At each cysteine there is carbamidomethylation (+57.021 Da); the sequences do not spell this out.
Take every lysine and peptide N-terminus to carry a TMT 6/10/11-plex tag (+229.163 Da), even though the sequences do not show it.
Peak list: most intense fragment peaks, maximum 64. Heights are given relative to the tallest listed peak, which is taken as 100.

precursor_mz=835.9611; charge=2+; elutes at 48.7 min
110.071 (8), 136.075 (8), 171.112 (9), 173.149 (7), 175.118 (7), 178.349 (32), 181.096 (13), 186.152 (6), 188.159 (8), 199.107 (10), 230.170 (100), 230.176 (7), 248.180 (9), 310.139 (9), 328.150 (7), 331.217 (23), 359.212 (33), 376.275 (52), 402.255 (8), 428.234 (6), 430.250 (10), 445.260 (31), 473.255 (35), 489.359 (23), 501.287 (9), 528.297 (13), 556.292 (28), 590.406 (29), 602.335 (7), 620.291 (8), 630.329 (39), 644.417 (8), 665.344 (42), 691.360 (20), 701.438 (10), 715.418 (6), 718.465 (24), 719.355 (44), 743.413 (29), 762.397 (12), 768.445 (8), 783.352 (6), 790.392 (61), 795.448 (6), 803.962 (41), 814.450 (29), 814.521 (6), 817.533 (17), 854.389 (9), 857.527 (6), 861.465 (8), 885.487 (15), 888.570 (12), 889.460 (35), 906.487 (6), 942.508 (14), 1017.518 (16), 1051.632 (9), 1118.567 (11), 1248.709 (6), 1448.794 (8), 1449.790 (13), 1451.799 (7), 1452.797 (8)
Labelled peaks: [(230.170, "cleaved tag"), (790.392, "b5-CH4SO"), (376.275, "y1"), (719.355, "b4-CH4SO"), (803.962, "parent-CH4SO++"), (473.255, "b2"), (889.460, "b6-CH4SO"), (359.212, "b1"), (445.260, "a2"), (590.406, "y3"), (556.292, "b3-CH4SO"), (718.465, "y4"), (331.217, "a1"), (489.359, "y2"), (817.533, "y5"), (1017.518, "b7-CH4SO"), (888.570, "y6"), (1118.567, "b8-CH4SO"), (701.438, "y4-NH3"), (1051.632, "y7"), (854.389, "b5"), (620.291, "b3"), (136.075, "Imm-Y"), (783.352, "b4"), (1248.709, "y9-CH4SO")]
Plausible peptides:
1. ENM(+15.99)YAVQTLK (high, 99%)
PTMs: oxidation on M3; Molecular formula: C68[13C]8H125N15[15N]2O22S; Calculated mass: 1669.9115 Da; Precursor mass error: -2.3 ppm; Explained intensity: 59%; Cleavages seen: 9 of 9

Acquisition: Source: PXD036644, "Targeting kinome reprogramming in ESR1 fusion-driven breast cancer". The study's record names Homo sapiens and Mus musculus. The sample: material: patient-derived xenograft tumor; clinical group: ER-positive breast cancer; fraction: 05. Digest: trypsin. Setup: LTQ Orbitrap, HCD.